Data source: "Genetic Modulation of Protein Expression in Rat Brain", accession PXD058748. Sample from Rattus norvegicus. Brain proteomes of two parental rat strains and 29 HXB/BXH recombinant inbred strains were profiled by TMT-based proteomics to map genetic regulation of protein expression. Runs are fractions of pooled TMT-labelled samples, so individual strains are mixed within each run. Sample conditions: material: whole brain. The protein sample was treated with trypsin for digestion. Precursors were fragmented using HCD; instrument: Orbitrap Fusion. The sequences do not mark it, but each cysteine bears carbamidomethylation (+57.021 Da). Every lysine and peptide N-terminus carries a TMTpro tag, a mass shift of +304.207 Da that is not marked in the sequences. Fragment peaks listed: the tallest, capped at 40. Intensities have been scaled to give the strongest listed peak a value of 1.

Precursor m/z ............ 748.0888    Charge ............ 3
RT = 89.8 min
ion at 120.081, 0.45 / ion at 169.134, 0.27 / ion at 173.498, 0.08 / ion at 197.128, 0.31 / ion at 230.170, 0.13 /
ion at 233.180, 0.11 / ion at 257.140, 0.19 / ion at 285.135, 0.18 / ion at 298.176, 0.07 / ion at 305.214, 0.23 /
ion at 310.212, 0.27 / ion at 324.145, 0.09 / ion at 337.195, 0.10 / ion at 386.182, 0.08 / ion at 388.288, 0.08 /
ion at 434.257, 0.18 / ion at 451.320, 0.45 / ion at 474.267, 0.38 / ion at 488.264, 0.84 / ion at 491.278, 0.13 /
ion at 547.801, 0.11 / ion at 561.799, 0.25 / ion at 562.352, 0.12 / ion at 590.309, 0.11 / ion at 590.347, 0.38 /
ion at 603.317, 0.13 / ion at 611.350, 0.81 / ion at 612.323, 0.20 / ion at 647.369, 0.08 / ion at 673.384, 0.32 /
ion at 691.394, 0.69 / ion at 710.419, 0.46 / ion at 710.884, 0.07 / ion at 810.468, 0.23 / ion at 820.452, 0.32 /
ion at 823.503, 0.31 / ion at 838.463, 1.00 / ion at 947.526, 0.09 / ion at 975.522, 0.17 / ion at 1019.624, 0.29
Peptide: EGVTFHFTPVLVCK
ID confidence: 99%
Alternative assignments: none close
Molecular formula: C92[13C]14H166N20[15N]4O26S | Theoretical neutral mass: 2241.2477 Da | Bonds covered: 12 of 13 | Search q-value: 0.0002 | Observed mass: 2241.245 Da | Residues whose order the peaks leave open: P9-V10
Assigned peaks:
ion at 120.081, 0.45 F immonium / ion at 169.134, 0.27 internal-PV-CO / ion at 173.498, 0.08 ? / ion at 197.128, 0.31 internal-PV / ion at 230.170, 0.13 ? /
ion at 233.180, 0.11 ? / ion at 257.140, 0.19 internal-FH-CO / ion at 285.135, 0.18 internal-FH / ion at 298.176, 0.07 internal-TPV / ion at 305.214, 0.23 whole tag /
ion at 310.212, 0.27 internal-PVL / ion at 324.145, 0.09 ? / ion at 337.195, 0.10 ? / ion at 386.182, 0.08 internal-TFH / ion at 388.288, 0.08 ? /
ion at 434.257, 0.18 b1+ / ion at 451.320, 0.45 y1+ / ion at 474.267, 0.38 ? / ion at 488.264, 0.84 b6++ / ion at 491.278, 0.13 b2+ /
ion at 547.801, 0.11 ? / ion at 561.799, 0.25 b7++ / ion at 562.352, 0.12 a3+ / ion at 590.309, 0.11 ? / ion at 590.347, 0.38 b3+ /
ion at 603.317, 0.13 b8-H2O++ / ion at 611.350, 0.81 y2+ / ion at 612.323, 0.20 b8++ / ion at 647.369, 0.08 ? / ion at 673.384, 0.32 b4-H2O+ /
ion at 691.394, 0.69 b4+ / ion at 710.419, 0.46 y3+ / ion at 710.884, 0.07 ? / ion at 810.468, 0.23 a5+ / ion at 820.452, 0.32 b5-H2O+ /
ion at 823.503, 0.31 y4+ / ion at 838.463, 1.00 b5+ / ion at 947.526, 0.09 a6+ / ion at 975.522, 0.17 b6+ / ion at 1019.624, 0.29 y6+